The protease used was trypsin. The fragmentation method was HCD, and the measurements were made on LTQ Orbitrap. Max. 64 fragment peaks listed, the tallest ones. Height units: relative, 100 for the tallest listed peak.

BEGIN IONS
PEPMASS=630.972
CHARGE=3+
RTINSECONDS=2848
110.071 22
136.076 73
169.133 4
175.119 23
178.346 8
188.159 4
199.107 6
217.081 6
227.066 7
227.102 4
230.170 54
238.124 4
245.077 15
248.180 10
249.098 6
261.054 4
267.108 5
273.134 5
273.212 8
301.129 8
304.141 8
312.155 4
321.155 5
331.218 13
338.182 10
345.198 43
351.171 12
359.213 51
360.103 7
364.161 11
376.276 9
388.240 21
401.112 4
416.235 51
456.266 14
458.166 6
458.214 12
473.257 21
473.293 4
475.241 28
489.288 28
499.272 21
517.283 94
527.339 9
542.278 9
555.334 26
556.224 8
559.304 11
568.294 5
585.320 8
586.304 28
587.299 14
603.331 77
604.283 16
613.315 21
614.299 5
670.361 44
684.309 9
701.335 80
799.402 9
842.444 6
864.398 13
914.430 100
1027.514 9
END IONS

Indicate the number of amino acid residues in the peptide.
Number of residues: 13.

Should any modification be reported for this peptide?
Yes, this peptide carries a TMT 6/10/11-plex tag on the N-terminus.

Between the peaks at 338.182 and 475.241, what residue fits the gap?
The difference is 137.059, which corresponds to histidine (H), residue mass 137.059.

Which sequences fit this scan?
[TMT6plex]-EPVDEDLYPEHYR (high, 99%)

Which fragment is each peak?
110.07: immonium H, 136.08: immonium Y, 175.12: y1, 199.11: internal-PE-CO, 217.08: internal-DE-CO, 227.07: internal-DE-H2O, 227.10: internal-PE, 230.17: intact tag, 238.12: y3(2+), 245.08: internal-DE, 249.10: internal-EH-H2O, 267.11: internal-EH, 273.13: internal-HY-CO, 301.13: internal-HY, 312.16: internal-PVD, 321.16: y2-NH3, 331.22: a1, 338.18: y2, 351.17: y5(2+), 359.21: b1, 360.10: internal-DED, 364.16: internal-PEH, 456.27: b2, 458.21: y3-NH3, 475.24: y3, 527.34: a3, 555.33: b3, 556.22: internal-PVDED, 604.28: y4, 670.36: b4, 684.31: y5-NH3, 701.34: y5, 799.40: b5, 864.40: y6, 914.43: b6, 1027.51: b7

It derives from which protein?
DNA (cytosine-5)-methyltransferase 1 (DNMT1, P26358, Homo sapiens), residues 962 to 974.

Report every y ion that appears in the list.
y1, y2, y3, y4, y5 and y6.

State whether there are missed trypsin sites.
None were missed.

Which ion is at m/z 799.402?
Assignment for m/z 799.402: b5, i.e. the first 5 residues (EPVDE), charge 1+.